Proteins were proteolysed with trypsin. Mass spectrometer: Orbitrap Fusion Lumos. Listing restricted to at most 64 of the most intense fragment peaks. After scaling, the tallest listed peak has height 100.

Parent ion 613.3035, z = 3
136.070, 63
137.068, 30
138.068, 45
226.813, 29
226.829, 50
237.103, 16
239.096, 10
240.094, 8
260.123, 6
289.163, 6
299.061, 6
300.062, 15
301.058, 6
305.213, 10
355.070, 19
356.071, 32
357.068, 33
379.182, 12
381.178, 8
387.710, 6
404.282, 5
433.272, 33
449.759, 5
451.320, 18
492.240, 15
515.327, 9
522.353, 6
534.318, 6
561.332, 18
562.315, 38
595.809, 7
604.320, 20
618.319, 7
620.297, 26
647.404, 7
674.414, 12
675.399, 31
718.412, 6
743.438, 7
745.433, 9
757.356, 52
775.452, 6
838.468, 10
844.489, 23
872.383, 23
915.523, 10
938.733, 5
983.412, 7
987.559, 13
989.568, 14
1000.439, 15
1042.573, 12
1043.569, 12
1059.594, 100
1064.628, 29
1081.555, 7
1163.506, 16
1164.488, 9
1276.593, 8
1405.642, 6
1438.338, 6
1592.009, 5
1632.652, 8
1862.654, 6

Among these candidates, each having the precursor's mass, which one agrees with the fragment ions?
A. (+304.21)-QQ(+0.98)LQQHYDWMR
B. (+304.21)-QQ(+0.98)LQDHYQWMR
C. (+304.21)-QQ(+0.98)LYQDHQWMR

Answer: C

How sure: very high
Ion assignments:
757.36 y5+
562.32 b2+
433.27 b1+
675.40 b3+
620.30 y4+
872.38 y6+
1163.51 y8+
492.24 y3+
1000.44 y7+
379.18 y5++
838.47 b4+
305.21 cleaved tag
1276.59 y9+
983.41 y7-NH3+
647.40 a3+
1081.56 b6+
534.32 a2+
1405.64 y10+